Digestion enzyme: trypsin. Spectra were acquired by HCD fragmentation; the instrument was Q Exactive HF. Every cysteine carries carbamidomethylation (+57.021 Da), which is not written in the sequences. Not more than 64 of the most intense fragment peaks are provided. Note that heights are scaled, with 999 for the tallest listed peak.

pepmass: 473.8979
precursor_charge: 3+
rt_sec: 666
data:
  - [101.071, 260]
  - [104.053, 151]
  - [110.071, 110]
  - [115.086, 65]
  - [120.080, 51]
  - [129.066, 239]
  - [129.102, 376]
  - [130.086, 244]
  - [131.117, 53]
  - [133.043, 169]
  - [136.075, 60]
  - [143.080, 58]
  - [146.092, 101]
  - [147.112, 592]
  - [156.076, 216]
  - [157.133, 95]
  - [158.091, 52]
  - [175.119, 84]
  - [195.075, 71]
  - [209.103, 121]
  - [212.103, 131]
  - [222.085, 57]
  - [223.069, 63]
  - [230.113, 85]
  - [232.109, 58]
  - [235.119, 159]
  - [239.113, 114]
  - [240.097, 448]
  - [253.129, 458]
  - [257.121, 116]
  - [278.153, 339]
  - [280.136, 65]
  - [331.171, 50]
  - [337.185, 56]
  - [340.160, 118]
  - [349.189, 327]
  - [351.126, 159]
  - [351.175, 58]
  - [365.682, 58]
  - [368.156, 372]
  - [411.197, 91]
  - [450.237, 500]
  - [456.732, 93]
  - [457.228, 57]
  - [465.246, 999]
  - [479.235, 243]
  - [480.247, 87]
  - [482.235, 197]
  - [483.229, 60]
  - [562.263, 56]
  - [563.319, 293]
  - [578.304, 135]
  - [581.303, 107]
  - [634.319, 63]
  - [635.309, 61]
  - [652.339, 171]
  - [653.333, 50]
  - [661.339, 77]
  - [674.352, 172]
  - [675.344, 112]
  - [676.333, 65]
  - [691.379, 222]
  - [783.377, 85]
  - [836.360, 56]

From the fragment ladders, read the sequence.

The neutral mass calculated from the precursor m/z 473.8979 and charge 3+ is 1418.672 Da.

y ions read from the C-terminal end; the starting point is water plus a proton (19.018):
y1 156.076: +137.058 = H
y2 253.129: +97.053 = P
y3 340.160: +87.031 = S
y4 411.197: +71.037 = A
y5 482.235: +71.038 = A
y6 581.303: +99.068 = V
Between the last y ion and the whole peptide (MH+): 838.38 = a gap, not read here

From the N-terminus, the b series, with one proton (1.007) as its origin:
b2 209.103: +208.096 = a gap (could be A + H, in either order)
b3 280.136: +71.033 = A
b4 351.175: +71.039 = A
b5 479.235: +128.060 = Q
b6 578.304: +99.069 = V

Joining the ladders at b 578.304 and y 581.303: 261.08 = a gap (could be C(+57.02) + T, or M(+15.99) + N, in either order)

Sequence with mass gaps: <gap 208.096>AAQV<gap 261.08>VAASPH.

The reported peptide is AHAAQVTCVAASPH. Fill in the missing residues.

AH accounts for the 208.096 gap (calc. 208.096).
TC[+57.0215] accounts for the 261.08 gap (calc. 261.078).
Peptide mass: 1418.672 Da (calculated).

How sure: 99%
Matched peaks:
- 101.071: imm Q
- 110.071: imm H
- 133.043: imm C(cam)
- 156.076: y1
- 209.103: b2
- 235.119: y2-H2O
- 253.129: y2
- 280.136: b3
- 331.171: b7-H2O++
- 340.160: y3
- 351.175: b4
- 411.197: y4
- 479.235: b5
- 482.235: y5
- 562.263: y11-NH3++
- 578.304: b6
- 581.303: y6
- 661.339: b7-H2O